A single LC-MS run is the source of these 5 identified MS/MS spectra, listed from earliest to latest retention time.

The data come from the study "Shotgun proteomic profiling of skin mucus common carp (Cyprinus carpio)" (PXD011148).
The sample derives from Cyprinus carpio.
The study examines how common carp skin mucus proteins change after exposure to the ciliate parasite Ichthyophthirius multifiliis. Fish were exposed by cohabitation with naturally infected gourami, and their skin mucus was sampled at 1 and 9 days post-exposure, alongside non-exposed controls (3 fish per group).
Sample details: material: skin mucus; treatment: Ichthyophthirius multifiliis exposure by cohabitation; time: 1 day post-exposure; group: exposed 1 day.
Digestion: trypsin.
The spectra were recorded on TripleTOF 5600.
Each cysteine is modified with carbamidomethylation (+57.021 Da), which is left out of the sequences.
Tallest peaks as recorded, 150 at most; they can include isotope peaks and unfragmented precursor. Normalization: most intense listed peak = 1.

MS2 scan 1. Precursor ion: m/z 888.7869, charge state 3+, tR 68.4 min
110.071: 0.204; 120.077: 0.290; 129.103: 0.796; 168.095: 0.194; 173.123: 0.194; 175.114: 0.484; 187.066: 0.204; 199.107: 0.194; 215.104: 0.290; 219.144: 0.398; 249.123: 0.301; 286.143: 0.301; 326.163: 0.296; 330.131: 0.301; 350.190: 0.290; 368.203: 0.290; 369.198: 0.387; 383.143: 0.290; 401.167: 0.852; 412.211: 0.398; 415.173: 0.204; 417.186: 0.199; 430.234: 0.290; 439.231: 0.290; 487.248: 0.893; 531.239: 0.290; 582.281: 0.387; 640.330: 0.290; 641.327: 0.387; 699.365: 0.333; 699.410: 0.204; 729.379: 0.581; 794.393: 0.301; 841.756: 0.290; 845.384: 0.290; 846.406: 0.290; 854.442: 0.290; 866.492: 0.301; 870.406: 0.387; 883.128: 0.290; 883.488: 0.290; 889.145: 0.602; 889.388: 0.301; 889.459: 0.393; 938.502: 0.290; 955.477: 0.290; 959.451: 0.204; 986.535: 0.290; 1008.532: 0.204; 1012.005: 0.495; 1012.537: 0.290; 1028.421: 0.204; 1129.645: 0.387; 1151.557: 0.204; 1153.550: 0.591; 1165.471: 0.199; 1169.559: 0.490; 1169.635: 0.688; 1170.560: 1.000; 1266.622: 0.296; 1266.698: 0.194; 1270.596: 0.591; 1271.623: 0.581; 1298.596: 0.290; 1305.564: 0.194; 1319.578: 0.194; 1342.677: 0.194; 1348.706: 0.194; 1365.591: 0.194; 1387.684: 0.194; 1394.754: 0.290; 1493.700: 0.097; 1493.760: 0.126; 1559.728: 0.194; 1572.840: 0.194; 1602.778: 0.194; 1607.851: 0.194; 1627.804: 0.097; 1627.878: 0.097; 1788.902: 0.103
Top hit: ADVDIKGPEIDIKTPDLDIEGPEGK (probable)
Matched intensity: 32% | Backbone bonds with an ion: 11 of 24 | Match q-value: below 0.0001 | Neutral mass: 2663.339 Da
Annotation: 129.103 y1-H2O+; 286.143 b3+; 330.131 internal DVD; 350.190 b7++; 401.167 b4+; 412.211 y4-H2O+; 430.234 y4+; 487.248 y5+; 699.365 b7+; 729.379 y7+; 854.442 b16++; 883.128 parent-NH3+++; 1012.005 y19++; 1151.557 y11-H2O+; 1153.550 b11+; 1169.559 y11+; 1270.596 y12+; 1394.754 b13+; 1493.760 y14-H2O+

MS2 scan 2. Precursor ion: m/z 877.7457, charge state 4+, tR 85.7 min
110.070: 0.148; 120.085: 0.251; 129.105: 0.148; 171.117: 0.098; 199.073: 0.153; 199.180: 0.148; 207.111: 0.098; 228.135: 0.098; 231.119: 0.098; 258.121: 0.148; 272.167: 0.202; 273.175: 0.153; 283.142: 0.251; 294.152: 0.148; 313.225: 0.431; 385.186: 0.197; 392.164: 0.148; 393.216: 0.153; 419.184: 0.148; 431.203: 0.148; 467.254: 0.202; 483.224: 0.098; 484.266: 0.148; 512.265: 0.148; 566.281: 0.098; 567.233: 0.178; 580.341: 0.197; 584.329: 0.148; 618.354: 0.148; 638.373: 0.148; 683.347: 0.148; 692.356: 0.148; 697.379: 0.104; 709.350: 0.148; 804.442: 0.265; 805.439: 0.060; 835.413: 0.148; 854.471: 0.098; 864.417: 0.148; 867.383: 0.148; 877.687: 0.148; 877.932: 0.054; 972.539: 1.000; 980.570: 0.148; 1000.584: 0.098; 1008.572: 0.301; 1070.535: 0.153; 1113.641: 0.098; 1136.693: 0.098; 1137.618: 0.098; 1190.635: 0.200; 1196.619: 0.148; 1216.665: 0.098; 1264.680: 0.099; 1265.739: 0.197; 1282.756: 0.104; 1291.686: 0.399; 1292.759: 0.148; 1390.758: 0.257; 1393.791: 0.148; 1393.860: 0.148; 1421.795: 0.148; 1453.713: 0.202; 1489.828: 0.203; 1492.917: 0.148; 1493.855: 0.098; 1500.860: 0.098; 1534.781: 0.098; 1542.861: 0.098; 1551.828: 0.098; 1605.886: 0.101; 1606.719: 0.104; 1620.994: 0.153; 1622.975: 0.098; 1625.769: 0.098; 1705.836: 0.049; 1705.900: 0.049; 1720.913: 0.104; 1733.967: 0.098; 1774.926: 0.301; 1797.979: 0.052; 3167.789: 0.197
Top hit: IGGIGTVPVGRVETGVLKPGMVVTFAPANLTTEVK (probable)
Matched intensity: 31% | Backbone bonds with an ion: 12 of 34 | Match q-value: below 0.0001 | Neutral mass: 3506.954 Da
Annotation: 228.135 b3+; 283.142 internal PAN; 580.341 b7-H2O+; 618.354 b13++; 804.442 y7+; 805.439 y7+ isotope; 972.539 y9+; 1008.572 y19++; 1190.635 y11+; 1291.686 y12+; 1390.758 y13+; 1393.791 b15+; 1489.828 y14+; 1774.926 y17+; 3167.789 y31+

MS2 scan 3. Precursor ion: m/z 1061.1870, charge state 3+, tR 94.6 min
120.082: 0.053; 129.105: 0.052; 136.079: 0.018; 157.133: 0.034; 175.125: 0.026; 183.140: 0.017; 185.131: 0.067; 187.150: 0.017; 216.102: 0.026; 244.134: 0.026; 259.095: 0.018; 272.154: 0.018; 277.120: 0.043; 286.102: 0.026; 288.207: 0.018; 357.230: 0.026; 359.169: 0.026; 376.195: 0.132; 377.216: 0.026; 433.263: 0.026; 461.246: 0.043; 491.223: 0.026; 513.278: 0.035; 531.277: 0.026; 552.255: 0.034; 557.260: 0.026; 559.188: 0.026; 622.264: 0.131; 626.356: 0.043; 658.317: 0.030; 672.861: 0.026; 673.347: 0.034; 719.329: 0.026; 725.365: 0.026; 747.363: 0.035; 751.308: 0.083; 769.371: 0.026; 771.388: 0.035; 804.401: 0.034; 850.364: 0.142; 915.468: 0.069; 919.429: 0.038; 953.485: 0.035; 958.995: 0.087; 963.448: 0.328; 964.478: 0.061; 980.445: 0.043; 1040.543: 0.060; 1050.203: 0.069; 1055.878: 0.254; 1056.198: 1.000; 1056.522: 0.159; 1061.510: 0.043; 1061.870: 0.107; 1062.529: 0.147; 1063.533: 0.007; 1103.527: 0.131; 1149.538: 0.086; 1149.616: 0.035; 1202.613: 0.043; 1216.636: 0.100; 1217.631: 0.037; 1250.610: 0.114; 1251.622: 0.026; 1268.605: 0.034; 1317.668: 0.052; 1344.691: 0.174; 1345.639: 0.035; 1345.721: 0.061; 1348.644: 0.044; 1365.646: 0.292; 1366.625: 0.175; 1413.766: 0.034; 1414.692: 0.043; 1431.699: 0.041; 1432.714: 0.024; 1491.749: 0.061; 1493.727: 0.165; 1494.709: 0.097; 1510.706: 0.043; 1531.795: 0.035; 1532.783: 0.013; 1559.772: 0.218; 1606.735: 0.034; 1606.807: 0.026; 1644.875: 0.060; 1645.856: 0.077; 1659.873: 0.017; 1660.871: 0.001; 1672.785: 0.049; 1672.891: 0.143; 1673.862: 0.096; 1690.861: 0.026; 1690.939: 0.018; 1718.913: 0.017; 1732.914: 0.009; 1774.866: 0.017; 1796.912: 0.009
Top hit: AIFEEELRDLQSQIKDTSVIVEM(ox)DNSR (probable)
Matched intensity: 22% | Backbone bonds with an ion: 11 of 26 | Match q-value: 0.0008 | Neutral mass: 3180.539 Da
Annotation: 120.082 immonium F; 157.133 a2+; 185.131 b2+; 359.169 y3-NH3+; 376.195 y3+; 461.246 b4+; 491.223 y4+; 719.329 b6+; 771.388 b13-H2O++; 1103.527 b9+; 1149.616 b20-H2O++; 1202.613 y11-CH4SO+; 1216.636 b10+; 1217.631 b10+ isotope; 1344.691 b11+; 1414.692 b12-NH3+; 1431.699 b12+; 1432.714 b12+ isotope; 1559.772 b13+; 1644.875 a14+; 1672.891 b14+

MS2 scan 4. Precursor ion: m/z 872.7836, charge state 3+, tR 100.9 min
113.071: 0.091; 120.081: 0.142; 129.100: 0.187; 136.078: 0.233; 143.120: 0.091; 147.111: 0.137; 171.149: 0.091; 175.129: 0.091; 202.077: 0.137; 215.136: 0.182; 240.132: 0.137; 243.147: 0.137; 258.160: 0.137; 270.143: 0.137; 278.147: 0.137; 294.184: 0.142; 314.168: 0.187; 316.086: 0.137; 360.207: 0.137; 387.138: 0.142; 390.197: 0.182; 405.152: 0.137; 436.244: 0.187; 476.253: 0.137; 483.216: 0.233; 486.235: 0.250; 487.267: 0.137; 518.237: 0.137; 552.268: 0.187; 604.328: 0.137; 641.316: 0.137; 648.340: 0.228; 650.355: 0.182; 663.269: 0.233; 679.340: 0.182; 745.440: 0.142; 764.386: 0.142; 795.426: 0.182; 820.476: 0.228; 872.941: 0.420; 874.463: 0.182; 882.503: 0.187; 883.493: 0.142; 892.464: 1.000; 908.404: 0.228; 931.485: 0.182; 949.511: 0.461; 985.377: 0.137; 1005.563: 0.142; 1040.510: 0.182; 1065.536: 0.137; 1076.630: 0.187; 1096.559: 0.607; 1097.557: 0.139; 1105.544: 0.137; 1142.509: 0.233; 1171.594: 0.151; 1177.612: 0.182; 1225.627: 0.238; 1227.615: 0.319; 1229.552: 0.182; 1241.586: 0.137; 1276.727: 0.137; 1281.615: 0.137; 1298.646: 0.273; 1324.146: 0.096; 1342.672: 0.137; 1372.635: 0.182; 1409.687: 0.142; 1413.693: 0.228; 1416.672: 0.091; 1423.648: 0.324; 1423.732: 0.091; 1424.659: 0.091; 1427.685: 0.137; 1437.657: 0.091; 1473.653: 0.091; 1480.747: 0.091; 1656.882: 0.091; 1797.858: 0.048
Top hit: VVDYTTAKEFADSLAIPFLETSAK (probable)
Matched intensity: 23% | Backbone bonds with an ion: 9 of 23 | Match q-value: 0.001 | Neutral mass: 2615.329 Da
Annotation: 120.081 immonium F; 136.078 immonium Y; 147.111 y1+; 171.149 a2+; 314.168 b3+; 476.253 internal AKEF; 518.237 y5-NH3+; 679.340 b6+; 795.426 y7+; 874.463 y8-H2O+; 892.464 y8+; 1005.563 y9+; 1225.627 b11+; 1276.727 y12+; 1409.687 b13-H2O+; 1427.685 b13+

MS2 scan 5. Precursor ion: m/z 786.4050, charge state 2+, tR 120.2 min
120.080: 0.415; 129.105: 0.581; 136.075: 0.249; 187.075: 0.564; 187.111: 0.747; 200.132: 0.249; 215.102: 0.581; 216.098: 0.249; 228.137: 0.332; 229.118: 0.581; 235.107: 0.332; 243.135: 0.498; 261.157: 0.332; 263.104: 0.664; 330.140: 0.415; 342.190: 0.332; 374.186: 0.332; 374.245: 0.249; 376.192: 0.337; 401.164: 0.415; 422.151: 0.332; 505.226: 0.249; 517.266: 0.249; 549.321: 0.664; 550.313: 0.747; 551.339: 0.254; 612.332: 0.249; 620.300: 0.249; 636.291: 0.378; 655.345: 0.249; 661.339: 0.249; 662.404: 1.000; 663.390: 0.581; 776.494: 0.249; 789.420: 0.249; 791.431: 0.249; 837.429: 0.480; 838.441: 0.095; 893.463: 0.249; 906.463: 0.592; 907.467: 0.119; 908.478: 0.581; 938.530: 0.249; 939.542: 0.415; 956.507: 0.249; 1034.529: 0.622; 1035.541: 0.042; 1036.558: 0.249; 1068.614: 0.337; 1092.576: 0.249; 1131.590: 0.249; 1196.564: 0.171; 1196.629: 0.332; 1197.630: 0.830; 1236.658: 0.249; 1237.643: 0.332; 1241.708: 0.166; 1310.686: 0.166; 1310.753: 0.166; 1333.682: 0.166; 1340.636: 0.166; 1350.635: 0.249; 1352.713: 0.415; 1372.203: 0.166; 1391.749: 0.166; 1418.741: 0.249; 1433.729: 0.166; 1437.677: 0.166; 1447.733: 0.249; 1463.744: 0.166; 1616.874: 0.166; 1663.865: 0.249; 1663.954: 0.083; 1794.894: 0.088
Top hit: DFLEEYIFLAVGR (probable)
Matched intensity: 15% | Backbone bonds with an ion: 5 of 12 | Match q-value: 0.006 | Neutral mass: 1570.795 Da
Annotation: 120.080 immonium F; 136.075 immonium Y; 235.107 a2+; 263.104 b2+; 376.192 b3+; 505.226 b4+; 662.404 y6+; 938.530 y8+; 1196.629 y10+